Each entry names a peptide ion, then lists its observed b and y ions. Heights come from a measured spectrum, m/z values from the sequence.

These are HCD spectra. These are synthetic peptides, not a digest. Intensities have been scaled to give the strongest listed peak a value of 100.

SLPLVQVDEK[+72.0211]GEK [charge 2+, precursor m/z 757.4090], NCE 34
147.113 <31> = y1
201.123 <28> = b2
276.155 <4> = y2
298.176 <23> = b3
333.177 <20> = y3
411.260 <9> = b4
510.329 <3> = b5
533.293 <26> = y4
552.283 <5> = y9++
657.351 <48> = y11++
662.336 <24> = y5
777.362 <53> = y6
876.431 <62> = y7
1004.490 <79> = y8
1103.558 <100> = y9
1216.642 <28> = y10
1313.695 <35> = y11

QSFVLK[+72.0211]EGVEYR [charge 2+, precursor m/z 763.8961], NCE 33
175.119 <23> = y1
216.098 <19> = b2
338.182 <36> = y2
363.166 <27> = b3
462.235 <7> = b4
467.225 <14> = y3
476.740 <3> = y7++
533.282 <3> = y8++
566.293 <7> = y4
575.319 <2> = b5
623.315 <54> = y5
752.357 <63> = y6
952.473 <87> = y7
1060.567 <5> = b9
1065.557 <100> = y8
1164.626 <41> = y9
1311.694 <29> = y10
1352.673 <1> = b11
1398.726 <11> = y11

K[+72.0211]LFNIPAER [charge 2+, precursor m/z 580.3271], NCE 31
175.119 <57> = y1
304.162 <4> = y2
314.207 <100> = b2
344.705 <1> = b5++
375.199 <11> = y3
461.276 <13> = b3
472.251 <61> = y4
493.271 <5> = b8++
575.319 <7> = b4
585.336 <15> = y5
688.403 <5> = b5
699.378 <20> = y6
846.447 <53> = y7
959.531 <2> = y8

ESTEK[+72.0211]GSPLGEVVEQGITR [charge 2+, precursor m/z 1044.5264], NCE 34
175.119 <11> = y1
217.082 <1> = b2
276.167 <7> = y2
318.130 <3> = b3
389.251 <3> = y3
446.272 <12> = y4
447.172 <3> = b4
574.331 <20> = y5
647.288 <2> = b5
703.373 <19> = y6
704.310 <2> = b6
791.342 <2> = b7
802.442 <19> = y7
901.510 <19> = y8
1001.479 <1> = b9
1030.553 <9> = y9
1087.574 <43> = y10
1200.658 <8> = y11
1297.711 <100> = y12
1384.743 <16> = y13
1441.765 <55> = y14
1641.881 <9> = y15

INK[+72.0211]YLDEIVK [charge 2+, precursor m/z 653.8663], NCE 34
147.113 <29> = y1
228.134 <24> = b2
246.181 <25> = y2
302.171 <6> = y5++
359.265 <13> = y3
428.250 <46> = b3
488.308 <23> = y4
540.303 <9> = y8++
591.314 <5> = b4
597.324 <4> = y9++
603.335 <32> = y5
704.398 <1> = b5
716.419 <67> = y6
879.482 <100> = y7
948.467 <6> = b7
1079.598 <50> = y8
1193.641 <24> = y9

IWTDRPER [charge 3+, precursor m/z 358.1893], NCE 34
175.119 <100> = y1
201.111 <3> = y3++
279.161 <67> = y4++
304.162 <12> = y2
336.675 <8> = y5++
336.677 <8> = b5++
387.199 <56> = y6++
401.214 <47> = y3
401.218 <47> = b3
480.238 <72> = y7++
773.390 <2> = y6

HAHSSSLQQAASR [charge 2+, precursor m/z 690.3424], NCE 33
175.119 <96> = y1
209.103 <100> = b2
262.151 <17> = y2
333.188 <17> = y3
404.225 <23> = y4
532.284 <19> = y5